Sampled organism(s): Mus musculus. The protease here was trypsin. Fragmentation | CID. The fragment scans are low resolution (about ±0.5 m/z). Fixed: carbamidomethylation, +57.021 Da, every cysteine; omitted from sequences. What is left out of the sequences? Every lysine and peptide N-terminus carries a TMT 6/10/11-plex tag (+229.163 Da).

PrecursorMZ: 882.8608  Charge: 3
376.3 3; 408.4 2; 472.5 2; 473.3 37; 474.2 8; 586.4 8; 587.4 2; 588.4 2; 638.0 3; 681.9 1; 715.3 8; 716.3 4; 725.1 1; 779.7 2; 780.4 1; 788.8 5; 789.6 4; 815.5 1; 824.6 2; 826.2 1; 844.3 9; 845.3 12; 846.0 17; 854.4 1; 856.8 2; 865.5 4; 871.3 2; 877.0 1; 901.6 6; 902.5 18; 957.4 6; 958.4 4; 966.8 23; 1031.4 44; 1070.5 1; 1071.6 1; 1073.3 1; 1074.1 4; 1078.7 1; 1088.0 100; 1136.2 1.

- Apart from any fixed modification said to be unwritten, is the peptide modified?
  No, there is none to report.

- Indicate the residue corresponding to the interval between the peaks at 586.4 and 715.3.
  The separation is 128.9, consistent with glutamate (E) at residue mass 129.0.

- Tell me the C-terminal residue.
  The residue is lysine (K).

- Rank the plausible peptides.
  KIDFVNVSSQLLEELPK (99%)

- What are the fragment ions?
  1088.0 b15++ | 1031.4 b14++ | 473.3 y2 | 966.8 b13++ | 902.5 b12++ | 846.0 b11++ | 844.3 y5 | 715.3 y4 | 474.2 y2 isotope | 586.4 y3 | 788.8 b10++ | 716.3 y4 isotope | 638.0 b7++ | 376.3 y1 | 408.4 b3++

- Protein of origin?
  Exocyst complex component 1 (Exoc1, Q6P1Y9), residues 126 to 142.

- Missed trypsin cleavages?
  Missed sites: 1, after K1.

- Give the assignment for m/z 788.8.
  The annotation at m/z 788.8 is b10++, which stands for the first 10 residues (KIDFVNVSSQ), charge 2+.